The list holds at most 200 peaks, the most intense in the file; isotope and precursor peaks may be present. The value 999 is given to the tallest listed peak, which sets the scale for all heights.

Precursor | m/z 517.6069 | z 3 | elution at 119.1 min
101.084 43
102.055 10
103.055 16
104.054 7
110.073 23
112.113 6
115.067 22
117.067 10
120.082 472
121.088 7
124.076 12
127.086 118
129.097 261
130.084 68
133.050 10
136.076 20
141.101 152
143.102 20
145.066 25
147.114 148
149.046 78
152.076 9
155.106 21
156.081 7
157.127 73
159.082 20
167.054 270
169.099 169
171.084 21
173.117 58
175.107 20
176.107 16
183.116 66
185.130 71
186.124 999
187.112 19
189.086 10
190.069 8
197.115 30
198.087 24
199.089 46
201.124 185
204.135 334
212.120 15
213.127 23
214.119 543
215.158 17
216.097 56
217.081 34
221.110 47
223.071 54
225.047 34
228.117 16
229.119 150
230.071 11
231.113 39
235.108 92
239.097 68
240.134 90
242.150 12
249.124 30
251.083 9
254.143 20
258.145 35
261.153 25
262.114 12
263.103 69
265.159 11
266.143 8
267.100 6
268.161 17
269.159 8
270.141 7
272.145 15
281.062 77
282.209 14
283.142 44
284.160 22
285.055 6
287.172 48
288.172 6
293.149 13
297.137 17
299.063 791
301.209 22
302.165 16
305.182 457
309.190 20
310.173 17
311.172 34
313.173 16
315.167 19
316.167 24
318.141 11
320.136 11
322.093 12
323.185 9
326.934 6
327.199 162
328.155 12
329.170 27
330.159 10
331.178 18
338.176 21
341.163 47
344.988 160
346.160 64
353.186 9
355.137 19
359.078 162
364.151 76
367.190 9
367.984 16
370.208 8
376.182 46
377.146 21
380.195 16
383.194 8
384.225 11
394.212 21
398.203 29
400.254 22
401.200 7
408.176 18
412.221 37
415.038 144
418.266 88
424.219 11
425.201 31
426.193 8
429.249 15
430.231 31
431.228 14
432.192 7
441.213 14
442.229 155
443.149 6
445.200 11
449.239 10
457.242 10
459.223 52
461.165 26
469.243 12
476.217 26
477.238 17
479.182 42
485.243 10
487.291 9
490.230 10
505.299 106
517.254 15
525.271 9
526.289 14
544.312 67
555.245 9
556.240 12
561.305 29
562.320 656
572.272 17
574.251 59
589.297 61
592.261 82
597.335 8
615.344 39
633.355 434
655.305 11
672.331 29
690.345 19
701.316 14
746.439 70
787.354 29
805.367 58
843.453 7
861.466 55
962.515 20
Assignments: y1 = 147.114, y2 = 204.135, y3 = 305.182, y4 = 418.266, y5 = 505.299, y6 = 562.320, y7 = 633.355, y8 = 746.439, y9 = 861.466, y10 = 962.515, b2 = 214.119, b3 = 327.199, b4 = 442.229, b5 = 589.297, b6 = 690.345, b7 = 805.367, y3-H2O = 287.172, y4-H2O = 400.254, y4-NH3^2 = 201.124, y5-H2O = 487.291, y6-H2O = 544.312, y7-H2O = 615.344, y9-H2O = 843.453, b3-H2O = 309.190, b3-NH3 = 310.173, b4-H2O = 424.219, b4-NH3 = 425.201, b5-NH3 = 572.272, b6-H2O = 672.331, b7-H2O = 787.354, a2 = 186.124, a5 = 561.305, internal LA = 185.130, internal TD-CO = 189.086, internal AGS-H2O = 198.087, internal AGS = 216.097, internal TD = 217.081, internal LD = 229.119, internal FT-H2O = 231.113, internal DF-CO = 235.108, internal GSL-H2O = 240.134, internal LAG = 242.150, internal FT = 249.124, internal GSL = 258.145, internal DF = 263.103, internal DFT = 364.151, internal TDLA = 401.200, immonium F = 120.082, y3-H2O 13C = 288.172
Assignment: NVLDFTDLAGSLTGK - 0.99
Molecular formula: C68H111N17O24
Calculated mass: 1549.7988 Da
Mass error: +0.1 ppm
Bonds covered: 13 of 14
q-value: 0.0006

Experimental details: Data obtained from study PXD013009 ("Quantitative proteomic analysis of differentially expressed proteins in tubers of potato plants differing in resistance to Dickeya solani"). The sample derives from Solanum tuberosum. Lyophilized tuber tissue solubilized in ammonium bicarbonate/SDS, acetone precipitated, Lys-C and trypsin digested; nanoACQUITY BEH C18 nano-LC (5-35% acetonitrile, 180 min) coupled to Q Exactive, data-dependent MS/MS. Sample details: material: tuber tissue. Proteins were proteolysed with trypsin. Measurements were performed with Q Exactive as the instrument.